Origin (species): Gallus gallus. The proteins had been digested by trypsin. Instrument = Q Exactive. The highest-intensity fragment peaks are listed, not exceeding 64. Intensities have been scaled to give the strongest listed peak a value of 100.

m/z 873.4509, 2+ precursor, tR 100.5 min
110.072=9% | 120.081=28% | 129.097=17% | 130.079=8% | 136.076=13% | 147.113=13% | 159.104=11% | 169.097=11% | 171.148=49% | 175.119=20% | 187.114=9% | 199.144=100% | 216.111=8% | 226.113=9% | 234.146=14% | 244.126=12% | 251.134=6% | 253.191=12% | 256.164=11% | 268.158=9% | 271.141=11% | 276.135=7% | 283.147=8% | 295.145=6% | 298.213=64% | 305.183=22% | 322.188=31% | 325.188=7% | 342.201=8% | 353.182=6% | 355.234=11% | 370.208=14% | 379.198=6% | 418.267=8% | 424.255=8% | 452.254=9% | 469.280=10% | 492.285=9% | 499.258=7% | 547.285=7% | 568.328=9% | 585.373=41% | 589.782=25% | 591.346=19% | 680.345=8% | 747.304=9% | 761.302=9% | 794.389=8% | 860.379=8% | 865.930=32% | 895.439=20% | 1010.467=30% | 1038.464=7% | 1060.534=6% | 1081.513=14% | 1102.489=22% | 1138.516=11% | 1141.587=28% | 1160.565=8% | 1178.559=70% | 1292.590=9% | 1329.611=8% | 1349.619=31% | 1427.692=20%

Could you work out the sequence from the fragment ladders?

The neutral mass calculated from the precursor m/z 873.4509 and charge 2+ is 1744.887 Da.

Starting from water plus a proton (19.018), the y series reads from the C-terminus:
y1 147.113: +128.095 = K
y2 234.146: +87.033 = S
y3 305.183: +71.037 = A
y4 418.267: +113.084 = L/I
y6 680.345: +262.078 = a gap consistent with C(+45.99) + L/I, or D + F, or D + M(+15.99), or M + M
y7 794.389: +114.044 = N
y8 895.439: +101.050 = T
y9 1010.467: +115.028 = tentatively D
y10 1081.513: +71.046 = A
y11 1178.559: +97.046 = P
y12 1292.590: +114.031 = N
y13 1349.619: +57.029 = G
How far from the last y ion to MH+? 396.28 = a gap, left open

The b-ion series, read from the N-terminus, with a start of 1.007 (one proton):
b2 199.144: +198.137 = tentatively V + V
b3 298.213: +99.069 = V

Across the two ladders, b 298.213 to the complement of y 1349.619: 99.07 = V

Combined: [198.137 Da]VVGNPA[115.028 Da]TN[262.078 Da]LASK. These steps give only the mass of each gap. Read L as L or I.

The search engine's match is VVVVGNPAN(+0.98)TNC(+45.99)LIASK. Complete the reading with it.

198.137 = VV (calculated 198.137)
115.028 = N(+0.98) (calculated 115.027)
262.078 = C(+45.99)L (calculated 262.081)
The peptide's calculated mass is 1744.885 Da.

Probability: 99%
Peaks accounted for:
147.113 y1+
234.146 y2+
305.183 y3+
418.267 y4+
680.345 y6+
794.389 y7+
895.439 y8+
1010.467 y9+
1081.513 y10+
1178.559 y11+
589.782 y11++
1292.590 y12+
1349.619 y13+
199.144 b2+
298.213 b3+
171.148 a2+
169.097 internal PA
256.164 internal VVG
271.141 internal VGN
355.234 internal VVVG
370.208 internal VVGN